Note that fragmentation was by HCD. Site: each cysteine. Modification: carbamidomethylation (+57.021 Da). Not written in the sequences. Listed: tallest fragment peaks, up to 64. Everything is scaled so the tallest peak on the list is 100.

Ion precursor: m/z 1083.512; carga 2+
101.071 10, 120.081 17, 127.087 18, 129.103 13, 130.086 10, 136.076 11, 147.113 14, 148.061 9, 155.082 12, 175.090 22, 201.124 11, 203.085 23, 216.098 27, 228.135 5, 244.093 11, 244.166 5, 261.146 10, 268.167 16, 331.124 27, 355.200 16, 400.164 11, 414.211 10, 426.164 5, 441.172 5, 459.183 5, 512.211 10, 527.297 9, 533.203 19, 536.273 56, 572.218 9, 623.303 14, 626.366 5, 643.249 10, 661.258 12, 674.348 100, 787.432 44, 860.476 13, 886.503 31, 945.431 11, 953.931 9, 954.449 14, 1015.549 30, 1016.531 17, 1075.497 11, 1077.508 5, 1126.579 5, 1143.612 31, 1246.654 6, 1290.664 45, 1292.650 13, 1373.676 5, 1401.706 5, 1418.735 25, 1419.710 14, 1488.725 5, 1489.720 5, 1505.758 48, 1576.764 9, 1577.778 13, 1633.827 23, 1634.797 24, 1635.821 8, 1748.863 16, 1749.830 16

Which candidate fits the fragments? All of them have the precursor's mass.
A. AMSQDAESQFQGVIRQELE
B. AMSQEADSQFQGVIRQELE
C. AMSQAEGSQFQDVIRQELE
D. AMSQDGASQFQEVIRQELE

D fits best.

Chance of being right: 99%
Peak labels:
| m/z | ion |
|---|---|
| 101.07 | immonium Q |
| 120.08 | immonium F |
| 148.06 | y(1) |
| 175.09 | a(2) |
| 203.09 | b(2) |
| 216.10 | int. SQ |
| 244.09 | int. QD |
| 261.15 | y(2) |
| 331.12 | int. SQD |
| 400.16 | b(4)-H2O |
| 414.21 | int. RQE |
| 527.30 | int. IRQE |
| 533.20 | b(5) |
| 572.22 | b(6)-H2O |
| 643.25 | b(7)-H2O |
| 661.26 | b(7) |
| 674.35 | y(5) |
| 787.43 | y(6) |
| 886.50 | y(7) |
| 1015.55 | y(8) |
| 1126.58 | y(9)-NH3 |
| 1143.61 | y(9) |
| 1290.66 | y(10) |
| 1401.71 | y(11)-NH3 |
| 1418.74 | y(11) |
| 1488.73 | y(12)-NH3 |
| 1489.72 | y(12)-NH3 isotope |
| 1505.76 | y(12) |
| 1633.83 | y(14) |
| 1748.86 | y(15) |